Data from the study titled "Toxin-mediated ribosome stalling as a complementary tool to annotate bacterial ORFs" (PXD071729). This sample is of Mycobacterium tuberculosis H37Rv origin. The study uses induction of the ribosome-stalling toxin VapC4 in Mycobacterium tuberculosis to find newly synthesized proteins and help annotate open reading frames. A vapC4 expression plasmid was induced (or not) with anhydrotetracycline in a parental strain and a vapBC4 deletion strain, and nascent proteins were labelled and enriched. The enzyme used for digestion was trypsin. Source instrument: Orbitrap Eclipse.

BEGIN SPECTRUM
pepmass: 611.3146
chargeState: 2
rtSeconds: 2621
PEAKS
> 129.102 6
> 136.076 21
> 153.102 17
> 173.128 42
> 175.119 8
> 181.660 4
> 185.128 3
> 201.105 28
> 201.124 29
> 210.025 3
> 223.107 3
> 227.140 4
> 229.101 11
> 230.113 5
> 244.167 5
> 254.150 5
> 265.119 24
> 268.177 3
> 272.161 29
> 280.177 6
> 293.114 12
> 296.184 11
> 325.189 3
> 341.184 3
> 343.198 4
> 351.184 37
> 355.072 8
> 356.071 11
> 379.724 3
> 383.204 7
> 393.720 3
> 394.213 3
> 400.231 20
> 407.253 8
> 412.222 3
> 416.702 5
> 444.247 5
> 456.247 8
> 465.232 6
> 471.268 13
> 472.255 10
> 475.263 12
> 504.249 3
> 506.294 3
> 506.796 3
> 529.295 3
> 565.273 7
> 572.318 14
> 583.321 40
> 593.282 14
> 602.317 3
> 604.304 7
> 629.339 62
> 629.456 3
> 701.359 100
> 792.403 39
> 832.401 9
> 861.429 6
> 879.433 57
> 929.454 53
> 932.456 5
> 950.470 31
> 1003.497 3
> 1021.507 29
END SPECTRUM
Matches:
1. SLAASYGTAPAGR (prob. 99%)
Modified residues: none; Theoretical neutral mass: 1220.6149 Da; Share of listed intensity explained: 47%; Cleavages seen: 9 of 12; Protein: Polyketide synthetase MbtC (Polyketide synthase) (mbtC, P71718); Location: 325-337
Marked peaks:
* 136.076 = imm(Y)
* 173.128 = a2
* 175.119 = y1
* 185.128 = int. LA
* 201.124 = b2
* 230.113 = int. AAS
* 244.167 = a3
* 254.150 = b3-H2O
* 272.161 = b3
* 325.189 = b4-H2O
* 341.184 = int. TAPA
* 343.198 = b4
* 383.204 = y4-NH3
* 400.231 = y4
* 412.222 = b5-H2O
* 471.268 = y5
* 572.318 = y6
* 602.317 = precursor-H2O²⁺
* 629.339 = y7
* 792.403 = y8
* 861.429 = y9-H2O
* 879.433 = y9
* 932.456 = y10-H2O
* 950.470 = y10
* 1003.497 = y11-H2O
* 1021.507 = y11
Further peaks fit a co-eluting peptide: YEPMPESAAAR, 2+, precursor 611.28. Ions: b2 293.114, y5 475.263, y6 604.304, y7 701.359, y8 832.401, y9 929.454